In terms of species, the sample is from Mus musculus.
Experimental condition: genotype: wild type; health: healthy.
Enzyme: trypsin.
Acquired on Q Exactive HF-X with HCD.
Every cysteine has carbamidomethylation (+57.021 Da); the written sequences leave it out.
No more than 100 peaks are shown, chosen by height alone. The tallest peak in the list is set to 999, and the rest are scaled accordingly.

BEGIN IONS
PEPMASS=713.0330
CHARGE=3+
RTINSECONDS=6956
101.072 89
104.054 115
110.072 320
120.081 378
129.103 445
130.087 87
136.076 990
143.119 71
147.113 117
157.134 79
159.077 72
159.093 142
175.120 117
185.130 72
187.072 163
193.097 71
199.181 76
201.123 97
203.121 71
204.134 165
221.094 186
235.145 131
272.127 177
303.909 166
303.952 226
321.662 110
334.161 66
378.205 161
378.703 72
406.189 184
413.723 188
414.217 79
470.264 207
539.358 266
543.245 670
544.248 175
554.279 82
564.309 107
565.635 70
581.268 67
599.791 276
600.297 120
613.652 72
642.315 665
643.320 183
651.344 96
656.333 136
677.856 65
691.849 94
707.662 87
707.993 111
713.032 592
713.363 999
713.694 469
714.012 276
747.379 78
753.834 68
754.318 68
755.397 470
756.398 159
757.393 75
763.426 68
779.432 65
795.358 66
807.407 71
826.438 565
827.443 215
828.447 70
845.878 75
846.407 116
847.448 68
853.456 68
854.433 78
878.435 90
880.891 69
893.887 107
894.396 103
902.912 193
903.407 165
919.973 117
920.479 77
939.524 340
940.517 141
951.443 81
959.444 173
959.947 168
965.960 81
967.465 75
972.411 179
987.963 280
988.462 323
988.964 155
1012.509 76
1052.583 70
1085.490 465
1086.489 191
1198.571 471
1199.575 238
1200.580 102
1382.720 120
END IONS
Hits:
- GELSGHFEDLLLAIVHCAR [99%]
Elemental formula: C94H149N27O28S
Calculated mass: 2136.0786 Da
Error: -0.7 ppm
Intensity explained: 57%
Protein's organism: Mus musculus
Peak identities:
Imm-H	110.07
Imm-F	120.08
internal LA-CO	157.13
a2	159.08
y1	175.12
internal LA	185.13
b2	187.07
internal LS	201.12
y4^2	272.13
y5^2	321.66
y6^2	378.21
y6^2 iso1	378.70
y3	406.19
y7^2	413.72
y8^2	470.26
y4	543.25
y4 iso1	544.25
b6	581.27
b11^2	599.79
b11^2 iso1	600.30
y5	642.32
y5 iso1	643.32
b12^2	656.33
b13^2	691.85
p^3	713.03
p^3 iso1	713.36
p^3 iso2	713.69
y6	755.40
y6 iso1	756.40
y7	826.44
y7 iso1	827.44
y7 iso2	828.45
y14^2	847.45
y8	939.52
b9	972.41
b10	1085.49
b10 iso1	1086.49
b11	1198.57
b11 iso1	1199.58
b11 iso2	1200.58
b13	1382.72